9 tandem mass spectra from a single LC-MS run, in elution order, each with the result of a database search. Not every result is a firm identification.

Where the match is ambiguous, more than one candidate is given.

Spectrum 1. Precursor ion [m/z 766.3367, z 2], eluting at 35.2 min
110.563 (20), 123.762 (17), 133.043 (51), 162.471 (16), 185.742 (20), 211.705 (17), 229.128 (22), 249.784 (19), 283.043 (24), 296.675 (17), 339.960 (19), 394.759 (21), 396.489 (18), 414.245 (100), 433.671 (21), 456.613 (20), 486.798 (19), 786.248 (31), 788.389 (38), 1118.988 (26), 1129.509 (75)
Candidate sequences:
1. ELC(+57.02)PDETASDPAAR, possible
Marked peaks: {"133.043": "imm. C(cam)", "229.128": "y2-NH3", "414.245": "y4", "788.389": "y8", "1129.509": "y11"}

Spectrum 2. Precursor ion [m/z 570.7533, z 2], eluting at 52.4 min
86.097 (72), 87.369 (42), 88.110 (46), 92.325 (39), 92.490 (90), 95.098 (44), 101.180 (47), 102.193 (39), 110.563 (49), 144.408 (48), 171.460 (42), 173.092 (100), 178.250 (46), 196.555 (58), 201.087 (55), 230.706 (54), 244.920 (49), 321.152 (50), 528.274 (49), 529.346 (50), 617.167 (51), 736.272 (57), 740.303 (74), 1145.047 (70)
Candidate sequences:
1. AESLEEFC(+57.02)R, probable
Marked peaks: {"86.097": "imm. L/I", "173.092": "a2", "201.087": "b2", "740.303": "y5"}

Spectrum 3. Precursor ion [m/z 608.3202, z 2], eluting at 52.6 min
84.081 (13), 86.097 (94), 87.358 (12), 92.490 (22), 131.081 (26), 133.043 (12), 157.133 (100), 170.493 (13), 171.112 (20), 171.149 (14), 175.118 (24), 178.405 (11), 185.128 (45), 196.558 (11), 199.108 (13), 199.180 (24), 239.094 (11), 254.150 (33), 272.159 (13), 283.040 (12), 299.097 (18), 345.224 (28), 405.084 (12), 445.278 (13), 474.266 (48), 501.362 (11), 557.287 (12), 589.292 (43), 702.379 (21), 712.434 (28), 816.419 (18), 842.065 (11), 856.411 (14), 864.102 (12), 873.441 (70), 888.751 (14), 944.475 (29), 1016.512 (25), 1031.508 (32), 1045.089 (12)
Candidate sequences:
1. ALSAGNIDEAVR, confident
Marked peaks: {"86.097": "imm. L/I", "157.133": "a2", "171.112": "AV internal", "175.118": "y1", "185.128": "b2", "254.150": "b3-H2O", "272.159": "b3", "345.224": "y3", "474.266": "y4", "589.292": "y5", "702.379": "y6", "816.419": "y7", "856.411": "y8-NH3", "873.441": "y8", "944.475": "y9", "1031.508": "y10"}

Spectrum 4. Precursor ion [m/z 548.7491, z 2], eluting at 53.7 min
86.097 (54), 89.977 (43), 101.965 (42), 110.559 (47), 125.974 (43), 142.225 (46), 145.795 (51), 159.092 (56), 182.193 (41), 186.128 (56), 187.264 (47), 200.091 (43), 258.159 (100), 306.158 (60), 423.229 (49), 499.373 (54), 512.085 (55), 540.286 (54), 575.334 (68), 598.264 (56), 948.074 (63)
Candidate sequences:
1. AGPC(+57.02)IYEMR, probable
Marked peaks: {"86.097": "imm. L/I", "306.158": "y2", "598.264": "y4"}

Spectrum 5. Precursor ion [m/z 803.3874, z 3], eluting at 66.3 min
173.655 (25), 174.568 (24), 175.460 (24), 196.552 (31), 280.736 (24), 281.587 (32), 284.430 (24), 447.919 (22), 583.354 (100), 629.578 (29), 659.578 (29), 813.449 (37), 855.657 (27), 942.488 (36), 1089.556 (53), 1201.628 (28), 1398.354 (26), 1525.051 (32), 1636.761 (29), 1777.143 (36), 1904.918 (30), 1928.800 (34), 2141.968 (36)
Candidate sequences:
1. ITHSSGGKYEC(+57.02)VFETEPPLTR, possible
Marked peaks: {"583.354": "y5", "813.449": "y7", "942.488": "y8", "1089.556": "y9"}

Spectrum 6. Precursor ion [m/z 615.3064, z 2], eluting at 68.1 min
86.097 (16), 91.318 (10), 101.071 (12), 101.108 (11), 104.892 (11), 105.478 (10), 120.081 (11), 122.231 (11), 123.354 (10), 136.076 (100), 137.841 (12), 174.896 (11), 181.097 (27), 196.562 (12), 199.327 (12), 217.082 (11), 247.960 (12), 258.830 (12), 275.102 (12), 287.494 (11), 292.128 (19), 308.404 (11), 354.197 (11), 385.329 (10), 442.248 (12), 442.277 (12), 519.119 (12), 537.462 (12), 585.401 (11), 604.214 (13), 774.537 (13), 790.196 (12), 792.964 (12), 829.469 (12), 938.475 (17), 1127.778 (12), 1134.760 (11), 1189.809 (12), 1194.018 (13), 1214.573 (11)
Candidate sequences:
1. YQDTFSVIEK, possible
Marked peaks: {"86.097": "imm. L/I", "101.071": "imm. Q", "101.108": "imm. K", "120.081": "imm. F", "136.076": "imm. Y", "275.102": "b2-NH3", "292.128": "b2", "938.475": "y8"}

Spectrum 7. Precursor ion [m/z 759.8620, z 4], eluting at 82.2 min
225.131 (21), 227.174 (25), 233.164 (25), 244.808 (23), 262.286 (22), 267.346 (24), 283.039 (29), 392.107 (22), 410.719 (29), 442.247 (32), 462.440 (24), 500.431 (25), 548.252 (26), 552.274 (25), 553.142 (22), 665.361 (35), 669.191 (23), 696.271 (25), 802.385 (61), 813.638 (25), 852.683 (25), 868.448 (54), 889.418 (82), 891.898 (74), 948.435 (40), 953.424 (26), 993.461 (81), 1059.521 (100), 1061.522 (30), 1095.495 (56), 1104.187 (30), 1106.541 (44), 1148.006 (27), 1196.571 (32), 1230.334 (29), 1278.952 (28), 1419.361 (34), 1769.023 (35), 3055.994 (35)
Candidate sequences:
1. ETGKPVAANLC(+57.02)IGPEGDMHGISPAEC(+57.02)AVR, probable
Marked peaks: {"665.361": "b7-H2O", "802.385": "y7", "868.448": "b9", "889.418": "y8", "891.898": "y17++", "948.435": "y18++", "1059.521": "y10", "1196.571": "y11"}

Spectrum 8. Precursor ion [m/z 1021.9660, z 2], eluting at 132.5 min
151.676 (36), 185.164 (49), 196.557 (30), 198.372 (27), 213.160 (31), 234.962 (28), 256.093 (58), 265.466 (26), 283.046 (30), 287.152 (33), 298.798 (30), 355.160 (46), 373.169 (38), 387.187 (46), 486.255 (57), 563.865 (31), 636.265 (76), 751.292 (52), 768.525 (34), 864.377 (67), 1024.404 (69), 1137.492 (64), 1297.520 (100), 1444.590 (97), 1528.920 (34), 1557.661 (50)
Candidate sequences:
1. IVDSALFC(+57.02)LC(+57.02)LDDENMK, confident
Marked peaks: {"185.164": "a2", "213.160": "b2", "373.169": "VDSA internal", "387.187": "DSAL internal", "486.255": "b5", "636.265": "y5", "751.292": "y6", "864.377": "y7", "1024.404": "y8", "1137.492": "y9", "1297.520": "y10", "1444.590": "y11", "1557.661": "y12"}

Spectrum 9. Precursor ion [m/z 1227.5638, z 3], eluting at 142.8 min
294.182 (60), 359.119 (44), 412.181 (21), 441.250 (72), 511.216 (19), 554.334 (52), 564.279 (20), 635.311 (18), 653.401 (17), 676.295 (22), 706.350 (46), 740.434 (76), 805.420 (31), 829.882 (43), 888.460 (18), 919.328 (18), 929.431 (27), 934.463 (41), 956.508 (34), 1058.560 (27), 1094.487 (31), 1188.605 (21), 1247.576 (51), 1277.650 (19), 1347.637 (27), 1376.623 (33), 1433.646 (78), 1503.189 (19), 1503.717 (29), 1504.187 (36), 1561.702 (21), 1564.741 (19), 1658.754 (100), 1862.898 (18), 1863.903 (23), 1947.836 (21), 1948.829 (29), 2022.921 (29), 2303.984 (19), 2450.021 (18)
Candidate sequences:
1. GIQDDFPGVPTHLDAAVEC(+57.02)PQGEC(+57.02)MTDSVLFFK, confident
Marked peaks: {"294.182": "y2", "359.119": "QDD internal", "412.181": "PQGE internal", "441.250": "y3", "511.216": "b5-H2O", "554.334": "y4", "564.279": "PTHLD internal", "635.311": "PTHLDA internal", "653.401": "y5", "676.295": "b6", "740.434": "y6", "829.882": "y14++", "929.431": "b9", "956.508": "y8", "1247.576": "y10", "1376.623": "y11", "1433.646": "y12", "1503.189": "y27++", "1561.702": "y13", "1658.754": "y14", "1862.898": "b18", "1863.903": "b18 iso1", "1947.836": "y16", "1948.829": "y16 iso1", "2022.921": "b19", "2303.984": "y20"}

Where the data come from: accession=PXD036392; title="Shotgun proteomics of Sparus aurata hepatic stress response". organism=Sparus aurata. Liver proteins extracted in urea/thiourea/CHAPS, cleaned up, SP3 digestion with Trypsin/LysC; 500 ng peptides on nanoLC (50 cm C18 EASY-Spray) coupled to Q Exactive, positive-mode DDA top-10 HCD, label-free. Proteins were digested with trypsin. Tandem mass spectra were obtained on Q Exactive.